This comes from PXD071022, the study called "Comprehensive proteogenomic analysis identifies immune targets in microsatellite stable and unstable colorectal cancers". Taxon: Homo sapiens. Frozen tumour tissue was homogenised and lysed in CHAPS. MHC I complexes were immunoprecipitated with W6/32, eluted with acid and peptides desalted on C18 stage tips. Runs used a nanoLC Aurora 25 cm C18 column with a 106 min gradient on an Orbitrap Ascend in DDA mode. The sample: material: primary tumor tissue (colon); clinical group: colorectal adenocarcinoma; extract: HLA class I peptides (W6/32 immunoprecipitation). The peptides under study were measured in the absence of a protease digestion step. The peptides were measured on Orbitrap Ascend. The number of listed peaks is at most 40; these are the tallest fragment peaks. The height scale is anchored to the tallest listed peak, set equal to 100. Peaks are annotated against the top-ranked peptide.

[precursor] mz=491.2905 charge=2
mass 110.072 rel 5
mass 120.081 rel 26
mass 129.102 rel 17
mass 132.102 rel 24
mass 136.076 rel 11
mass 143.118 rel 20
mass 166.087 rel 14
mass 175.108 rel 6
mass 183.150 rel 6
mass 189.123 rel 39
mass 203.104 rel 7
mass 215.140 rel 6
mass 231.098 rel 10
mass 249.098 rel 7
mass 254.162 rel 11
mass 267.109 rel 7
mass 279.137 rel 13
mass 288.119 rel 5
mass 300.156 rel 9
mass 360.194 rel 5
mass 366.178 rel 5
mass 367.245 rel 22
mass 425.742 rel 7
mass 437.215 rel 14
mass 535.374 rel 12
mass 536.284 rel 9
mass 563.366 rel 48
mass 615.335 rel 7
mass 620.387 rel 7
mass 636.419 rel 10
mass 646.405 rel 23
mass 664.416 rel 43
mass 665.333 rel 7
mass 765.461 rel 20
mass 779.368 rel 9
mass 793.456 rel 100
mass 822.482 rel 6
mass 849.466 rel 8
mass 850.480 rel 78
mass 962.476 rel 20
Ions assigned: 132.102 = y1 +L; 189.123 = y2 +G; 615.335 = y6; 254.162 = b2 +RP; 367.245 = b3 +L; 563.366 = b5 +PV; 664.416 = b6 +T; 793.456 = b7 +E; 850.480 = b8 +G; 425.742 = b8^2; 300.156 = y3-18; 646.405 = b6-18; 535.374 = a5; 636.419 = a6; 765.461 = a7; 822.482 = a8; 203.104 = internal TE-28; 231.098 = internal TE; 288.119 = internal TEG
Putative peptide: RPLPVTEGL (confidence 99%)
PTMs: none; Molecular formula: C44H76N12O13; Error: +1.0 ppm; Explained intensity: 68%; Bond coverage: 6 of 8; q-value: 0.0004; Stretches of unproven order: R1-P2, P4-V5